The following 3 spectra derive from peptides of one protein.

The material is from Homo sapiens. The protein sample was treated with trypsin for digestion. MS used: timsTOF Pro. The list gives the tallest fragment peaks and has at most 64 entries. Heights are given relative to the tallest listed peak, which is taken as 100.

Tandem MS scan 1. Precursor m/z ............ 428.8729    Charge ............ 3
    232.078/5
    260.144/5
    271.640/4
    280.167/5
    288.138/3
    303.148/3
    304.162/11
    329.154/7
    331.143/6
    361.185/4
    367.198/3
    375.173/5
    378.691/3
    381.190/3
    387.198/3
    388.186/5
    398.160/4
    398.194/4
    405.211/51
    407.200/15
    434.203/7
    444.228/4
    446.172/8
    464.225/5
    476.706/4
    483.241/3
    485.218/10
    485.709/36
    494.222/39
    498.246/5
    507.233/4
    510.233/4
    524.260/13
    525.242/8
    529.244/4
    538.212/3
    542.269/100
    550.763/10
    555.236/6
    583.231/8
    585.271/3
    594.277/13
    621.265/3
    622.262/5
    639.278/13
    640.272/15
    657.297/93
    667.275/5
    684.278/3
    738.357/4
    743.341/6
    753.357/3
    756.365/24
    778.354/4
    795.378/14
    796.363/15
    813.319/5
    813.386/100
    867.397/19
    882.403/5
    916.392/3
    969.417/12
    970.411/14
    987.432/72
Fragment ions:
304.162,y2 +ER
405.211,y3 +T
542.269,y4 +H
271.640,y4^2
657.297,y5 +D
329.154,y5^2
756.365,y6 +V
378.691,y6^2
813.386,y7 +G
407.200,y7^2
987.432,y8 +C[+71.0371]
494.222,y8^2
550.763,y9^2 +L
594.277,y10^2 +S
529.244,b5
743.341,b7 +VD
387.198,y3-18
388.186,y3-17
524.260,y4-18
525.242,y4-17
640.272,y5-17
738.357,y6-18
795.378,y7-18
796.363,y7-17
398.194,y7-18^2
969.417,y8-18
970.411,y8-17
485.218,y8-18^2
485.709,y8-17^2
585.271,y10-18^2
280.167,b3-18
260.144,internal LC[+71.0371]-28
288.138,internal LC[+71.0371]
331.143,internal C[+71.0371]GV
375.173,internal SLC[+71.0371]
444.228,internal LC[+71.0371]GV
446.172,internal C[+71.0371]GVD
Likeliest peptide: PSLC[+71.0371]GVDHTER, probability 99%

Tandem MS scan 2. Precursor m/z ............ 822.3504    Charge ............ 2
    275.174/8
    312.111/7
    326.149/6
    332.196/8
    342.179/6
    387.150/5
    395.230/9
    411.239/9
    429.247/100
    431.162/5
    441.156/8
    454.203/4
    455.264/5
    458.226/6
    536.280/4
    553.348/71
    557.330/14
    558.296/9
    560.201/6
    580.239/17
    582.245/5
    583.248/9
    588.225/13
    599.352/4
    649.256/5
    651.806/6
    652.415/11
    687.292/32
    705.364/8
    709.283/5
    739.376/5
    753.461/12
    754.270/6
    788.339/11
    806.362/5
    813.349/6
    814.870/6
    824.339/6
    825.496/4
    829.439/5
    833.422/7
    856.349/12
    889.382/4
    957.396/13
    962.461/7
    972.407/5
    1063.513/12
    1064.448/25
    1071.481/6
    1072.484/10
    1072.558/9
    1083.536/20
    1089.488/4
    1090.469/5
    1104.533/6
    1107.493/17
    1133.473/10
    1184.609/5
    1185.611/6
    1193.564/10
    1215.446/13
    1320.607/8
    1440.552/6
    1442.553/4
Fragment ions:
275.174,y3 +AGK
332.196,y4 +G
429.247,y5 +P
580.239,y6 +C[+47.9847]
709.283,y7 +E
856.349,y8 +F
957.396,y9 +T
312.111,b2 +C[+71.0371]H
441.156,b3 +E
588.225,b4 +F
687.292,b5 +V
788.339,b6 +T
1064.448,b8 +FE
1215.446,b9 +C[+47.9847]
1440.552,b12 +PGA
813.349,prec-18^2
Likeliest peptide: C[+71.0371]HEFVTFEC[+47.9847]PGAGK, probability 90%

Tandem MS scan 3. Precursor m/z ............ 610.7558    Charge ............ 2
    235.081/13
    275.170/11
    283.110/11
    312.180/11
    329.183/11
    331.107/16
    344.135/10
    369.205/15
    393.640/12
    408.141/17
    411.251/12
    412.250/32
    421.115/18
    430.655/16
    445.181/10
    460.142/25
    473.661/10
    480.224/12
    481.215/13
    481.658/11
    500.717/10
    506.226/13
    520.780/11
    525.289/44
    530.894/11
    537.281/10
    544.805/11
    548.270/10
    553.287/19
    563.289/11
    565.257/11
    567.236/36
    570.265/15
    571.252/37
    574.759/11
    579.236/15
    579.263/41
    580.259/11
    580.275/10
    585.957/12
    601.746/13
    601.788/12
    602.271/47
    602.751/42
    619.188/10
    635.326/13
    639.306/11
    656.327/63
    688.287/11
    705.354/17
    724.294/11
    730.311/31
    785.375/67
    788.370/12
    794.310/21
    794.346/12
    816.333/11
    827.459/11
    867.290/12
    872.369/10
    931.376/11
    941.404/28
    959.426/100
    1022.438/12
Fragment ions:
312.180,y2 +HR
411.251,y3 +V
525.289,y4 +N
656.327,y5 +M
785.375,y6 +E
959.426,y7 +C[+71.0371]
567.236,y8^2 +C[+71.0371]
639.306,y5-17
941.404,y7-18
408.141,a3
601.746,prec-18^2
Likeliest peptide: SC[+71.0371]C[+71.0371]EMNVHR, probability 99%

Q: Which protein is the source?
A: Protein kinase C gamma type (PRKCG, P05129).

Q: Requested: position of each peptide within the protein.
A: CHEFVTFECPGAGK (77-90), SCCEMNVHR (132-140), PSLCGVDHTER (147-157).

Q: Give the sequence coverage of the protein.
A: 34 of 697 residues, which is 5%.